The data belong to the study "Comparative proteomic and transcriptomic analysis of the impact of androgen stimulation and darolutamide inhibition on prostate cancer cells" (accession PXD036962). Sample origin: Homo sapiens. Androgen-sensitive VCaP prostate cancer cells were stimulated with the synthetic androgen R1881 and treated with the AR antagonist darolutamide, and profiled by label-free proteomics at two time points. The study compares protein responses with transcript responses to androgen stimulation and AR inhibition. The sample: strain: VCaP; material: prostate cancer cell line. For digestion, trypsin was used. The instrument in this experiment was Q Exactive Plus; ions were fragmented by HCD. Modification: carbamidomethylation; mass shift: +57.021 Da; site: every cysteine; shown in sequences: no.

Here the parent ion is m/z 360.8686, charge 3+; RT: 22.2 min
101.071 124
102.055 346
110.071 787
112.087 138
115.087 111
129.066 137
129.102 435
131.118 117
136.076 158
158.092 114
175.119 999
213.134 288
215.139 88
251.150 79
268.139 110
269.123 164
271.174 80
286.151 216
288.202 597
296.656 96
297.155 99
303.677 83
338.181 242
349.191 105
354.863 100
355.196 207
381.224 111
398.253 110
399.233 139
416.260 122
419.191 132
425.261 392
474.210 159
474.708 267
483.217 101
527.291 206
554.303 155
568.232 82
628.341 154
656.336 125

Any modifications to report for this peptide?
No.

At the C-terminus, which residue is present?
It is arginine (R).

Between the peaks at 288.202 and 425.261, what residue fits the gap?
It works out to 137.059, which fits histidine (H) (residue mass 137.059).

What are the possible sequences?
ERLQEHLR (confident)

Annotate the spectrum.
mz,ion
101.071,Q immonium
102.055,a1
110.071,H immonium
112.087,R-NH3 immonium
158.092,y1-NH3
175.119,y1
213.134,y3++
251.150,int. HL
268.139,b2-H2O
269.123,b2-NH3
271.174,y2-NH3
286.151,b2
288.202,y2
354.863,parent-H2O+++
355.196,parent-NH3+++
381.224,b3-H2O
398.253,int. RLQ
399.233,b3
425.261,y3
527.291,b4
554.303,y4
628.341,a5
656.336,b5

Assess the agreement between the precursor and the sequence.
The deviation from the calculated m/z of 360.8685 is +0.4 ppm.